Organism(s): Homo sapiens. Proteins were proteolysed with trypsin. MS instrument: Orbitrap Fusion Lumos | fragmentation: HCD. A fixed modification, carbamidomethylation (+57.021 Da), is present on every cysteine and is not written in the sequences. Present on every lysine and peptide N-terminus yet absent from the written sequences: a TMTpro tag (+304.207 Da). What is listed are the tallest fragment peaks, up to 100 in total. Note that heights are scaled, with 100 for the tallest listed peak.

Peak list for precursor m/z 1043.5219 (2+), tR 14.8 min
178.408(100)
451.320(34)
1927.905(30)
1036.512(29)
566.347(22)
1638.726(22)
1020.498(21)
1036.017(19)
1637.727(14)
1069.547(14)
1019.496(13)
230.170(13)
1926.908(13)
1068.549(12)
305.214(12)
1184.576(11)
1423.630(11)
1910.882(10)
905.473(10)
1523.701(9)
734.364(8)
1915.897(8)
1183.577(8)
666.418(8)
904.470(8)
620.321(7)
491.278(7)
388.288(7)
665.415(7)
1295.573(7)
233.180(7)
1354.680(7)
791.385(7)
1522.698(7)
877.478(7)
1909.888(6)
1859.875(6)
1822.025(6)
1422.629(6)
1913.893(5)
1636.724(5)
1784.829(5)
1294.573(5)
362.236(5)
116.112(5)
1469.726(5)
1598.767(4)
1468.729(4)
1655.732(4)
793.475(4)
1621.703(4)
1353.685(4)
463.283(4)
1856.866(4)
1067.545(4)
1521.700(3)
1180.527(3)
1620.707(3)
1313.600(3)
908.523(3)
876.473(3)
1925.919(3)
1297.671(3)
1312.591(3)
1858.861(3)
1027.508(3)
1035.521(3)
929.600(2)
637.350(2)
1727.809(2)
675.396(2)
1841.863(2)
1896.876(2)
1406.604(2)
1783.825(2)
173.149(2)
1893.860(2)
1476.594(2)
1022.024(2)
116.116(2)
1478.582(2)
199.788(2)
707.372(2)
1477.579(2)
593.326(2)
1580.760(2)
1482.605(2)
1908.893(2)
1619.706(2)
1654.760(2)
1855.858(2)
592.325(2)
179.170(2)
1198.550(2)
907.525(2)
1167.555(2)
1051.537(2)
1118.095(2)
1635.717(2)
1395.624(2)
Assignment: GEENGIDCNQVDK, 99%
Formula: C73[13C]14H142N20[15N]4O32S
Intensity explained: 21%
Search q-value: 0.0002
Protein: Ubiquitin-associated protein 2 (UBAP2, Q5T6F2)
Protein positions: 150-162
Species: Homo sapiens
Neutral mass: 2085.029 Da
Explained peaks: 305.214 whole tag, 362.236 b(1), 451.320 y(1), 463.283 a(2), 491.278 b(2), 566.347 y(2), 592.325 a(3), 620.321 b(3), 665.415 y(3), 734.364 b(4), 791.385 b(5), 793.475 y(4), 876.473 a(6), 904.470 b(6), 907.525 y(5), 1019.496 b(7), 1067.545 y(6), 1635.717 b(12)